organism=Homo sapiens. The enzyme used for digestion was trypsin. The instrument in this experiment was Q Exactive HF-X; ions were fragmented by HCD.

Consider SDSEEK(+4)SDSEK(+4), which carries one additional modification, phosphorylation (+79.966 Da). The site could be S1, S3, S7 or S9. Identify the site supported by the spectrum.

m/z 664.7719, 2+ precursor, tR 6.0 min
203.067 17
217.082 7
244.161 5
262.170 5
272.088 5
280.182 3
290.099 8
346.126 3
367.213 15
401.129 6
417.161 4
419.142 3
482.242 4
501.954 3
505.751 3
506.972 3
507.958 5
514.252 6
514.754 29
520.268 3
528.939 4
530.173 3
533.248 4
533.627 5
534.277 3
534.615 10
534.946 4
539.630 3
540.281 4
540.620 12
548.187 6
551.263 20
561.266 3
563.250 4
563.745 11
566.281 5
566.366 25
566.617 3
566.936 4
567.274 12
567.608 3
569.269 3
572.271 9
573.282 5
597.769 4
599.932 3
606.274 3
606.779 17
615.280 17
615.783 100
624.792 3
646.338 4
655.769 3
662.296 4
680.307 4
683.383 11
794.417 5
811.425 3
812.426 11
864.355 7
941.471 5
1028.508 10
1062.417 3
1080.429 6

Assigned site S7: SDSEEK(+4)S(ph)DSEK(+4). Looking at y_3 at 367.213 and y_4 at 482.242, the match is with S7, not with S9. b_3 at 290.099, b_5 at 548.187 and b_6 at 680.307: consistent with S7, not with S3. Localization to S7 is in line with b_2 at 203.067, b_3 at 290.099 and y_9 2+ at 563.745; localization to S1 is not.

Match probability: 0.99
Annotated peaks:
203.07	b_2
217.08	int. SE
262.17	y_2-H2O
272.09	b_3-H2O
280.18	y_2
290.10	b_3
346.13	int. SEE
367.21	y_3
401.13	b_4-H2O
419.14	b_4
482.24	y_4
514.75	y_9-H3PO4 2+
530.17	b_5-H2O
548.19	b_5
551.26	y_5-H3PO4
563.75	y_9 2+
572.27	y_10-H3PO4 2+
615.78	precursor-H3PO4 2+
655.77	precursor-H2O 2+
662.30	b_6-H2O
680.31	b_6
683.38	y_6-H3PO4
812.43	y_7-H3PO4
864.36	b_8-H3PO4
941.47	y_8-H3PO4
1028.51	y_9-H3PO4
1080.43	b_10-H3PO4